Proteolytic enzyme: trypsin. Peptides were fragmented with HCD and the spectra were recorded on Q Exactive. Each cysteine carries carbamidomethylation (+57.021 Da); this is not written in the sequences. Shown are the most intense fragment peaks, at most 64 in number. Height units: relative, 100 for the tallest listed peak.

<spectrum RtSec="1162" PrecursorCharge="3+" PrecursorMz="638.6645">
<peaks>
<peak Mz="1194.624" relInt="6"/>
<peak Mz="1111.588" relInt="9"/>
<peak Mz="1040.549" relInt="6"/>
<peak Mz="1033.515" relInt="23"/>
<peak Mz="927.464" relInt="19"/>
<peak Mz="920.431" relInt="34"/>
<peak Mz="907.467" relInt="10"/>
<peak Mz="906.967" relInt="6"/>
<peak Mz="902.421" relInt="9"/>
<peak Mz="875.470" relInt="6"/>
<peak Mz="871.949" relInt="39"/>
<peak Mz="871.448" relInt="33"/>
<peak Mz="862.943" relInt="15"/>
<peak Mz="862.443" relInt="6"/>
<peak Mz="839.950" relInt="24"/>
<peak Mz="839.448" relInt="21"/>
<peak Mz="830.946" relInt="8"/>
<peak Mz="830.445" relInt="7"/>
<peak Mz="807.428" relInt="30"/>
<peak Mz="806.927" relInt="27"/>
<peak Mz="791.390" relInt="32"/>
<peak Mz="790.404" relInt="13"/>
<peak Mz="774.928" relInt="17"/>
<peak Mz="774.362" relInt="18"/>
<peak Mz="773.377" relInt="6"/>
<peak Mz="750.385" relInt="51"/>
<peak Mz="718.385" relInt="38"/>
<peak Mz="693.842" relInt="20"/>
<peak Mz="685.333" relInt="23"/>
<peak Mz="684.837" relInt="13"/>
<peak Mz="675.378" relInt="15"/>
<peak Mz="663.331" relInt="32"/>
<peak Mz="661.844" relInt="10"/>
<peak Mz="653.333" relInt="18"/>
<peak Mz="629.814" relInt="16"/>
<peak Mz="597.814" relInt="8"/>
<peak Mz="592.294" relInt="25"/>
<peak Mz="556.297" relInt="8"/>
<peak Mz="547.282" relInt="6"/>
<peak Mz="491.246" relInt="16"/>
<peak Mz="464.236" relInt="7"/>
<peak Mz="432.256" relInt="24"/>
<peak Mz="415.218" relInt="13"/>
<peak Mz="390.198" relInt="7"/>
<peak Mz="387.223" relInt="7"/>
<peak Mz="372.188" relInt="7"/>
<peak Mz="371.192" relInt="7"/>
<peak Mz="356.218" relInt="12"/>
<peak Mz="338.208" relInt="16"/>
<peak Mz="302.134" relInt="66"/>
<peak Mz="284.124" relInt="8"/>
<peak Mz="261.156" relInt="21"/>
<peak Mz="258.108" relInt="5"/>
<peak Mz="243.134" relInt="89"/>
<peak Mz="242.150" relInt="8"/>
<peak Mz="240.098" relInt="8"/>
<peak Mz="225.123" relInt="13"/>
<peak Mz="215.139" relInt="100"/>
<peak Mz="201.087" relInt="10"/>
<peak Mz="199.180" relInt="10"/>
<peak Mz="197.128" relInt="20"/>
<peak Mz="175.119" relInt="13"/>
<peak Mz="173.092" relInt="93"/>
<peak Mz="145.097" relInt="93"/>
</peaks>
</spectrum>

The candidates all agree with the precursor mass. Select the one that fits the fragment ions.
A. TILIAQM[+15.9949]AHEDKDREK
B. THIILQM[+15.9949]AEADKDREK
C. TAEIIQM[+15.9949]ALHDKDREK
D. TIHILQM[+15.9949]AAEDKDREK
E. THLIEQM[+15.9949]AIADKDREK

TAEIIQM[+15.9949]ALHDKDREK, option C. b and y ions that find a matching peak: 6 for A, 5 for B, 18 for C, 6 for D and 5 for E.

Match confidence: 99%
Fragment matches: y3 at 432.256, y4 at 547.282, y5 at 675.378, y6 at 790.404, y7 at 927.464, y7++ at 464.236, y8 at 1040.549, y9 at 1111.588, y9++ at 556.297, y10++ at 629.814, y11++ at 693.842, y12++ at 750.385, y13++ at 806.927, y14++ at 871.448, y15++ at 906.967, b2 at 173.092, b3 at 302.134, b4 at 415.218, y6-NH3 at 773.377, y10-CH4SO at 1194.624, y10-CH4SO++ at 597.814, y11-CH4SO++ at 661.844, y11-H2O++ at 684.837, y11-NH3++ at 685.333, y12-CH4SO++ at 718.385, y13-CH4SO++ at 774.928, y14-CH4SO++ at 839.448, y14-H2O++ at 862.443, y14-NH3++ at 862.943, b3-H2O at 284.124, a2 at 145.097, a4 at 387.223, internal AE at 201.087, internal EI-CO at 215.139, internal EI-H2O at 225.123, internal IQ at 242.150, internal EI at 243.134, internal EII-H2O at 338.208, internal EII at 356.218, y13++ iso1 at 807.428, y14-CH4SO++ iso1 at 839.950, y14++ iso1 at 871.949, y15++ iso1 at 907.467